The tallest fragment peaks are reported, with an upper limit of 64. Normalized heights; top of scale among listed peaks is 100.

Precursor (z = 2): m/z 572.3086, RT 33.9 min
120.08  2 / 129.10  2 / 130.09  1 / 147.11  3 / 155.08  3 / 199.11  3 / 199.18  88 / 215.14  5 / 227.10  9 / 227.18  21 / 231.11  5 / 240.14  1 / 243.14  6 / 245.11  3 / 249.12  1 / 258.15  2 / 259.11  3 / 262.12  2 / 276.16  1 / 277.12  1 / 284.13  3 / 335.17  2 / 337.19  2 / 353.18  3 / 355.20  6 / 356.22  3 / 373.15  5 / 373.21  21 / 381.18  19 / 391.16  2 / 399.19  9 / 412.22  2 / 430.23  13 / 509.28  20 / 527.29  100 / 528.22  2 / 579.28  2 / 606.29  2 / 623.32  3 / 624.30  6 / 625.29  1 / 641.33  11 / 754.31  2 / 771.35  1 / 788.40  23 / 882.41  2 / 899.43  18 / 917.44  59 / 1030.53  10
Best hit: IIQ(deam)FNPGPEK
Est. probability: 0.99
Chemical formula: C53H82N12O16; Precursor error: +4.8 ppm; Share of listed intensity explained: 91%; Protein: Glucosamine-6-phosphate deaminase 1 (GNPDA1, P46926); Protein positions: 24-33; Protein's organism: Homo sapiens; Measured neutral mass: 1142.603 Da
Fragment matches:
120.08  2 [Imm-F] / 129.10  2 [y1-H2O] / 130.09  1 [y1-NH3] / 147.11  3 [y1] / 155.08  3 [internal PG] / 199.11  3 [internal PE-CO] / 199.18  88 [a2] / 215.14  5 [internal IQ(deam)-CO] / 227.10  9 [internal PE] / 227.18  21 [b2] / 231.11  5 [n/a] / 240.14  1 [n/a] / 243.14  6 [internal IQ(deam)] / 245.11  3 [n/a] / 249.12  1 [internal Q(deam)F-CO] / 258.15  2 [y2-H2O] / 259.11  3 [n/a] / 262.12  2 [internal FN] / 276.16  1 [y2] / 277.12  1 [internal Q(deam)F] / 284.13  3 [internal GPE] / 335.17  2 [n/a] / 337.19  2 [n/a] / 353.18  3 [n/a] / 355.20  6 [y3-H2O] / 356.22  3 [b3] / 373.15  5 [n/a] / 373.21  21 [y3] / 381.18  19 [internal PGPE] / 391.16  2 [internal Q(deam)FN] / 399.19  9 [n/a] / 412.22  2 [y4-H2O] / 430.23  13 [y4] / 509.28  20 [y5-H2O] / 527.29  100 [y5] / 528.22  2 [n/a] / 579.28  2 [n/a] / 606.29  2 [n/a] / 623.32  3 [y6-H2O] / 624.30  6 [y6-NH3] / 625.29  1 [n/a] / 641.33  11 [y6] / 754.31  2 [n/a] / 771.35  1 [n/a] / 788.40  23 [y7] / 882.41  2 [n/a] / 899.43  18 [y8-H2O] / 917.44  59 [y8] / 1030.53  10 [y9]

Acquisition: The sample comes from Homo sapiens. enzyme=trypsin. Spectra were acquired by HCD fragmentation.